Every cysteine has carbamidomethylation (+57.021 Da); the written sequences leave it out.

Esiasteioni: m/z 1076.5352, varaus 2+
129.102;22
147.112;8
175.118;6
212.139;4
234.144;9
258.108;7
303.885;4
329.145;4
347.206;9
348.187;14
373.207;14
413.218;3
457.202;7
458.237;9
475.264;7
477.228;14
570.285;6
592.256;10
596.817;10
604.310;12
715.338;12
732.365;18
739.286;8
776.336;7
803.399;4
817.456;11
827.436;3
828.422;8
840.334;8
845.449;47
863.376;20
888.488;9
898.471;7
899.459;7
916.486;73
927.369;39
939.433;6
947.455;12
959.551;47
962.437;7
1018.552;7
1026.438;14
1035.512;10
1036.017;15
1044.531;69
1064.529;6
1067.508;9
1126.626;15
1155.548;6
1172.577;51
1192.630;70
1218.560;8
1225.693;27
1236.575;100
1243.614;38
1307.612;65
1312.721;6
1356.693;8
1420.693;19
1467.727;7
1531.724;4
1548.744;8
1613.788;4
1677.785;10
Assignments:
- y1 +K, 147.112
- y2 +S, 234.144
- y3 +N, 348.187
- y4 +E, 477.228
- y5 +D, 592.256
- y6 +M[Oxidation], 739.286
- y7 +T, 840.334
- y8 +S, 927.369
- y9 +V, 1026.438
- y11 +PL, 1236.575
- y12 +A, 1307.612
- y13 +I, 1420.693
- y14 +Q, 1548.744
- y15 +E, 1677.785
- b3 +KFA, 347.206
- b4 +Q, 475.264
- b5 +E, 604.310
- b6 +Q, 732.365
- b7 +I, 845.449
- b8 +A, 916.486
- b10 +PL, 1126.626
- b11 +V, 1225.693
- b12 +S, 1312.721
- y1-18, 129.102
- y7-64, 776.336
- y8-64, 863.376
- y9-64, 962.437
- y11-64, 1172.577
- y11-18, 1218.560
- y12-64, 1243.614
- y13-64, 1356.693
- y14-17, 1531.724
- y15-64, 1613.788
- b4-17, 458.237
- b6-17, 715.338
- b7-18, 827.436
- b7-17, 828.422
- b8-18, 898.471
- b8-17, 899.459
- a7, 817.456
- a8, 888.488
- precursor-64^2, 1044.531
- QE internal, 258.108
- AQE internal, 329.145
- AQEQ internal, 457.202
Candidate peptides:
#1 KFAQEQIAPLVSTM[Oxidation]DENSK, 99%
Modified residues: oxidation on M14
Mass error: +1.9 ppm
Bonds covered: 15 of 18
Residues the ladder does not order: K1-A3, P9-L10

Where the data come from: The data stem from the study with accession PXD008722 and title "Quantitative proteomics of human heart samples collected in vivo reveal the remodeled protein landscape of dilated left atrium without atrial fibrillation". This sample is of Homo sapiens origin. Sample conditions: material: right atrium biopsy; clinical group: mitral valve regurgitation; fraction: 10. The protein sample was treated with trypsin for digestion. MS instrument: Q Exactive | fragmentation: HCD.